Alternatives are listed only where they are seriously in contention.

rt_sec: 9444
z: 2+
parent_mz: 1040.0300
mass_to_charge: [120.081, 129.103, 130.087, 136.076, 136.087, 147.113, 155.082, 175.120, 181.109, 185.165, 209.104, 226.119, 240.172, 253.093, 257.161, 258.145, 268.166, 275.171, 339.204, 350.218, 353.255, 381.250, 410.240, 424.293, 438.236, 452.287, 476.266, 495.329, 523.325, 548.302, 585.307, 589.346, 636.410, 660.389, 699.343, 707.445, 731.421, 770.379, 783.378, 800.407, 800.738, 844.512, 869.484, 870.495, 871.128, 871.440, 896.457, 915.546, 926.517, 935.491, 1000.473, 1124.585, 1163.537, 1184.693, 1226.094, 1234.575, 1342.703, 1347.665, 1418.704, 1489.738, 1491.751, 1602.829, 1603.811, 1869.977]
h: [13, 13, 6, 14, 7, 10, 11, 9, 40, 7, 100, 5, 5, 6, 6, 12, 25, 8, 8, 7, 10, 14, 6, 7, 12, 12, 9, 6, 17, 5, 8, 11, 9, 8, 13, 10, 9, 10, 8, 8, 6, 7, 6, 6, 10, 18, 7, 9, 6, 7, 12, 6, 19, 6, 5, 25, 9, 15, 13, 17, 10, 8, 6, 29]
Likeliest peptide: HAPGLIAALAYETANFYQK selected as M+1
Assignment confidence: fairly confident
Other contenders: none found
Formula: C97H144N24O27
Calculated monoisotopic mass: 2077.0633 Da
Bonds covered: 15 of 18
Organism: Homo sapiens
Measured neutral mass: 2078.045 Da (M+1 peak)
Residues the ladder does not order: H1-A2, P3-L5
Fragment annotation:
ion	m/z
imm. F	120.08
y1-H2O	129.10
y1-NH3	130.09
imm. Y	136.08
y1	147.11
int PG	155.08
a2	181.11
b2	209.10
int APG	226.12
y2-H2O	257.16
y2-NH3	258.15
int PGL	268.17
y2	275.17
int APGL	339.20
int PGLI	381.25
y3	438.24
int PGLIA	452.29
b5	476.27
int PGLIAA	523.33
y4	585.31
b6	589.35
b7	660.39
y5	699.34
b8	731.42
y6	770.38
b9	844.51
y7	871.44
b10	915.55
y17++	935.49
y8	1000.47
y9	1163.54
y10	1234.58
y11	1347.67
y12	1418.70
y13	1489.74
y14	1602.83
y17	1869.98

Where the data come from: Species sampled: Homo sapiens. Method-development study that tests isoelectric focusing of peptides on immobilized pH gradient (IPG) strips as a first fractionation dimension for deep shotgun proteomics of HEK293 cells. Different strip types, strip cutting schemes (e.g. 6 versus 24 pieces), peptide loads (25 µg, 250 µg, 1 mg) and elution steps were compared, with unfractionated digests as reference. Sample conditions: run type: fraction series; strain: HEK293; material: cells; dose: 250 µg peptide; fraction: 05. Proteins were cut into peptides with trypsin. Fragmentation was done with HCD.